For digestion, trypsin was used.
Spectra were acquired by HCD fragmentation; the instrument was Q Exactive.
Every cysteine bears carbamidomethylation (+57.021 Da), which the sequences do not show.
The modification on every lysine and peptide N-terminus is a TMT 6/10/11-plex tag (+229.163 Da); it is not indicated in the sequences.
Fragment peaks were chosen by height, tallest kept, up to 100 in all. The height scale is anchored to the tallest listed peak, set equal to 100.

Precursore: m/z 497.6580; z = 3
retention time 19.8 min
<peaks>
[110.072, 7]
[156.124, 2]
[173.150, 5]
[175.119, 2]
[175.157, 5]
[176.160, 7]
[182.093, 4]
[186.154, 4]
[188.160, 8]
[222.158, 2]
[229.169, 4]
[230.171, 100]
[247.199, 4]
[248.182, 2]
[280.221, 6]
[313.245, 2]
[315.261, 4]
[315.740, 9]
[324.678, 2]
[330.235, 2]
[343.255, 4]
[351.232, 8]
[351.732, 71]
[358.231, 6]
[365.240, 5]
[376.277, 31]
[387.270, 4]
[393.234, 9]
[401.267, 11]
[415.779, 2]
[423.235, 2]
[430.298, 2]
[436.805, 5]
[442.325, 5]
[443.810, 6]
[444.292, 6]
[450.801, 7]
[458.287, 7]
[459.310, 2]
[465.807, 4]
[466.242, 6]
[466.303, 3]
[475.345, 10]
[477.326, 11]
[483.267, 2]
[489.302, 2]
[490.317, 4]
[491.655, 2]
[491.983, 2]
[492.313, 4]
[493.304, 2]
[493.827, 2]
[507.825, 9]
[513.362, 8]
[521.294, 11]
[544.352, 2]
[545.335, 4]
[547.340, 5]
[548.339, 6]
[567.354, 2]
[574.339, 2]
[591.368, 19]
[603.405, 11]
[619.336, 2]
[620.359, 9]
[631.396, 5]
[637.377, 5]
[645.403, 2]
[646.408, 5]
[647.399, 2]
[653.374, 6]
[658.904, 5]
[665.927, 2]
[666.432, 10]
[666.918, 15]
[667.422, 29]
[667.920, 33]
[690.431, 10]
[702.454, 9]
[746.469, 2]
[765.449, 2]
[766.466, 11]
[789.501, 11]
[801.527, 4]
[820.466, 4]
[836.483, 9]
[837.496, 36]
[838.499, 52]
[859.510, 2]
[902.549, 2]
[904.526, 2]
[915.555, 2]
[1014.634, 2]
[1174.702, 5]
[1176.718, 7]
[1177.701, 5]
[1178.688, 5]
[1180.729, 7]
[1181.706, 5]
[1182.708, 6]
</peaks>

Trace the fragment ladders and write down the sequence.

Precursor (3+) at m/z 497.6580: neutral mass 1489.952 Da.

y ions read from the C-terminal end; the starting point is water plus a proton (19.018):
y1 376.277: +357.259 = K(+229.16)
y2 477.326: +101.049 = T
y3 591.368: +114.042 = N
y4 690.431: +99.063 = V
y5 789.501: +99.070 = V
y6 904.526: +115.025 = D
Subtract the last y ion from the whole peptide (MH+): 586.43 = K(+229.16) with the terminal +229.16

b series (read from the N-terminus; start 1.007, a proton):
b2 702.454: +701.447 = a gap (could be D + K(+229.16), after taking off the terminal +229.16, in either order)
b3 801.527: +99.073 = V
b5 1014.634: +213.107 = a gap (could be G + R, or N + V, in either order)
Taking water and the last b ion from MH+ leaves 458.31 = a gap (could be K(+229.16) + T, in either order)

Calculated mass 1489.944 Da; matched peptide KDVVNTK.

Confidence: 99%
Interpreted peaks: 230.171 (tag ion); 351.732 (b2 2+); 376.277 (y1); 401.267 (b3 2+); 450.801 (b4 2+); 459.310 (y2-H2O); 477.326 (y2); 491.655 (precursor-H2O 3+); 491.983 (precursor-NH3 3+); 492.313 (precursor-NH3 3+ 13C); 507.825 (b5 2+); 574.339 (y3-NH3); 591.368 (y3); 690.431 (y4); 702.454 (b2); 789.501 (y5); 801.527 (b3); 904.526 (y6); 1014.634 (b5)